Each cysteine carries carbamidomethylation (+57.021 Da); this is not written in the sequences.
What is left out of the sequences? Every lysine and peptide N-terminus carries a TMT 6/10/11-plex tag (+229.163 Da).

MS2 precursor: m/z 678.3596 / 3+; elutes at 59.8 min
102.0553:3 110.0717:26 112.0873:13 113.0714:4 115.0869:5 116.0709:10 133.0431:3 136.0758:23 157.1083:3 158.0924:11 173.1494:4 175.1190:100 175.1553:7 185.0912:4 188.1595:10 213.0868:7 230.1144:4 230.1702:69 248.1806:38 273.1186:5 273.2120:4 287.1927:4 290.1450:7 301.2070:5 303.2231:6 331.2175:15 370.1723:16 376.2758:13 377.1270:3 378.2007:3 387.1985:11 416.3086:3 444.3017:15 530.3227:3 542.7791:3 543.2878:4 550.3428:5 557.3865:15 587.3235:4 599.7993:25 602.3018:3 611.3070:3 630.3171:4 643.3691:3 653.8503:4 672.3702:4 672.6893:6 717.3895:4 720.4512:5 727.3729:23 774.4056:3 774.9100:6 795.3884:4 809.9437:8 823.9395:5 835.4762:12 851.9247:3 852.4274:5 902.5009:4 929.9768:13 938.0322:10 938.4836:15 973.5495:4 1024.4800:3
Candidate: TLIYN[Deamidated]SNNRPSGVPDR 99%
Modifications: deamidation on N5
Calculated monoisotopic mass: 2032.0541 Da
Bond coverage: 12 of 15
Residues the ladder does not order: S6-R9
Matched peaks:
102.0553 3 unknown
110.0717 26 unknown
112.0873 13 imm(R-NH3)
113.0714 4 unknown
115.0869 5 unknown
116.0709 10 unknown
133.0431 3 unknown
136.0758 23 imm(Y)
157.1083 3 y1-H2O
158.0924 11 y1-NH3
173.1494 4 unknown
175.1190 100 y1
175.1553 7 unknown
185.0912 4 int. PS
188.1595 10 unknown
213.0868 7 int. PD
230.1144 4 unknown
230.1702 69 tag ion
248.1806 38 unknown
273.1186 5 y2-NH3
273.2120 4 unknown
287.1927 4 unknown
290.1450 7 y2
301.2070 5 unknown
303.2231 6 a1
331.2175 15 b1
370.1723 16 y3-NH3
376.2758 13 unknown
377.1270 3 unknown
378.2007 3 unknown
387.1985 11 y3
416.3086 3 a2
444.3017 15 b2
530.3227 3 unknown
542.7791 3 unknown
543.2878 4 y5
550.3428 5 unknown
557.3865 15 b3
587.3235 4 unknown
599.7993 25 y11 2+
602.3018 3 unknown
611.3070 3 unknown
630.3171 4 y6
643.3691 3 unknown
653.8503 4 b9 2+
672.3702 4 unknown
672.6893 6 p-NH3 3+
717.3895 4 unknown
720.4512 5 b4
727.3729 23 y7
774.4056 3 b12 2+
774.9100 6 b12 2+ M+1
795.3884 4 y14 2+
809.9437 8 unknown
823.9395 5 b13 2+
835.4762 12 b5
851.9247 3 y15 2+
852.4274 5 y15 2+ M+1
902.5009 4 unknown
929.9768 13 b15 2+
938.0322 10 unknown
938.4836 15 unknown
973.5495 4 unknown
1024.4800 3 unknown

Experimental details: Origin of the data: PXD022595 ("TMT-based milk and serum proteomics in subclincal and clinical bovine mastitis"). The sample comes from Bos taurus. Digestion was done with trypsin. What were the spectra measured on? Q Exactive.